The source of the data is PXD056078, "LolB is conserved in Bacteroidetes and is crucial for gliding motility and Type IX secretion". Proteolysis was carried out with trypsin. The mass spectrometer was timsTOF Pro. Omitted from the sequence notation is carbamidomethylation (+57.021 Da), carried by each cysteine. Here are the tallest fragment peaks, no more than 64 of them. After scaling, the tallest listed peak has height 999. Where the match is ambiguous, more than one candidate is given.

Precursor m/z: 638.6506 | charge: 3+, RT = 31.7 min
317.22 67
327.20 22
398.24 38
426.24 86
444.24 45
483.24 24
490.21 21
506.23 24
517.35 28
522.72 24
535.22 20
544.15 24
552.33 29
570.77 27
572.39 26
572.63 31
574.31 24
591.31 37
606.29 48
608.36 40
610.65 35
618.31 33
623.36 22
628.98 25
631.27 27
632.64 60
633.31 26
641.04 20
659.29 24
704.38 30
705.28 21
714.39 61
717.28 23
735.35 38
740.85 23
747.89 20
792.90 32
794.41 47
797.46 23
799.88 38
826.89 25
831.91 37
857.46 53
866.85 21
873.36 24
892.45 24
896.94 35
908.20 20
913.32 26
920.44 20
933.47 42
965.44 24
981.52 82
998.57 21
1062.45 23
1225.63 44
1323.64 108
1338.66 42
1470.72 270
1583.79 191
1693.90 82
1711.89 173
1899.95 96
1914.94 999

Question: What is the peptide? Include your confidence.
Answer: SDKIFKDFDNQMQAVK
Certainty: very high, 99%

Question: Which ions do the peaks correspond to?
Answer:
m/z 317.22: y3
m/z 704.38: y6
m/z 1323.64: y11
m/z 1470.72: y12
m/z 1583.79: y13
m/z 1711.89: y14
m/z 444.24: b4
m/z 591.31: b5
m/z 981.52: b8
m/z 1338.66: b11
m/z 735.35: b12^2
m/z 1693.90: y14-18
m/z 426.24: b4-18
m/z 632.64: parent-18^3
m/z 517.35: KIFK internal

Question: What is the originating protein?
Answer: non-specific protein-tyrosine kinase (BKM63_03140, A0A1J7CNS2), residues 401 to 416; it is shared, with other genes numbering 1.

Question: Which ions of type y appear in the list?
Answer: y3, y6, y11, y12, y13 and y14.

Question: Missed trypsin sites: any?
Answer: Missed cleavage count: 2; located after K3 and K6.